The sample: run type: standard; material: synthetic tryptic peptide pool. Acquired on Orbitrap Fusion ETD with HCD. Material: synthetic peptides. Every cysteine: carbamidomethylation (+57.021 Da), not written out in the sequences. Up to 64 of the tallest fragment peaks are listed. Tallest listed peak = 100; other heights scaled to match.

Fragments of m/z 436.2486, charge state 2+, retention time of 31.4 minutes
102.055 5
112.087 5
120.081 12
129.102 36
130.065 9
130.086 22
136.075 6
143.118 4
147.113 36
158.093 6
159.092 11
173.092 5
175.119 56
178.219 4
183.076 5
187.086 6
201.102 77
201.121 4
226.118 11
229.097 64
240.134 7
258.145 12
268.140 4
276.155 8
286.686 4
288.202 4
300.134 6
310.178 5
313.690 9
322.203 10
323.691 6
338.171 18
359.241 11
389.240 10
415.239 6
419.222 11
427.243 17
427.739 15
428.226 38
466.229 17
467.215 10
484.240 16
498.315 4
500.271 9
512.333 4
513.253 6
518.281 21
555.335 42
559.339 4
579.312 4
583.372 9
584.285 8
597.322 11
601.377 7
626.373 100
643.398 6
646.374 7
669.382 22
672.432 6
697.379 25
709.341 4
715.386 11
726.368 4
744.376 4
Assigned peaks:
- y1 +R, 175.12
- y2 +L, 288.20
- y3 +A, 359.24
- y5^2 +GR, 286.69
- y6 +A, 643.40
- y6^2, 322.20
- b1 +(ac)-W, 229.10
- b2 +A, 300.13
- b4 +GR, 513.25
- b6 +AL, 697.38
- y1-17, 158.09
- y4-17, 498.32
- y5-17, 555.34
- y6-17, 626.37
- y6-17^2, 313.69
- a1, 201.10
- a6, 669.38
- precursor-18^2, 427.24
- precursor-17^2, 427.74
- imm R-17, 112.09
- imm W, 159.09
What it could be:
  (ac)-WAGRALR, probability 0.90
Mods: acetylation on the N-terminus | Molecular formula: C39H62N14O9 | Calculated monoisotopic mass: 870.4824 Da | Mass error: +0.3 ppm | Matched intensity: 53% | Bond coverage: 5 of 6